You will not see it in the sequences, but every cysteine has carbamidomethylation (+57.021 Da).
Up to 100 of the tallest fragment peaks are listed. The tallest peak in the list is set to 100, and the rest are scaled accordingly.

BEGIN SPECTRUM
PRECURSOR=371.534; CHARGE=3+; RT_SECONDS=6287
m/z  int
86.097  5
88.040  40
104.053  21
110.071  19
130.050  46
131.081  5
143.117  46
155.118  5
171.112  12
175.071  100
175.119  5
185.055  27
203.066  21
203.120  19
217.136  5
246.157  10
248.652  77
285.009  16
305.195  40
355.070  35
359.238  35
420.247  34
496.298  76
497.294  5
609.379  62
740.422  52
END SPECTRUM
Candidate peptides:
  DSAVMLHLAR (confidence 99%)
Theoretical neutral mass: 1111.5808 Da | Matched intensity: 83% | Backbone bonds with an ion: 8 of 9 | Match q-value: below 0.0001 | Organism: Pseudomonas putida | Neutral mass: 1111.580 Da | Stretches of unproven order: D1-S2
Explained peaks:
- a2, 175.071
- y4^2, 248.652
- y4, 496.298
- y5, 609.379
- y6, 740.422
- int. AV-28, 143.117
- y5^2, 305.195
- a1, 88.040
- y3, 359.238
- y7^2, 420.247
- b2-18, 185.055
- M immonium, 104.053
- b2, 203.066
- H immonium, 110.071
- int. AV, 171.112
- y2, 246.157
- y1, 175.119
- L/I immonium, 86.097

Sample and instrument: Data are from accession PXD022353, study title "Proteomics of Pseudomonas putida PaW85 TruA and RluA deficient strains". The material is from Pseudomonas putida KT2440. Digestion: trypsin. Spectra were acquired on LTQ Orbitrap XL.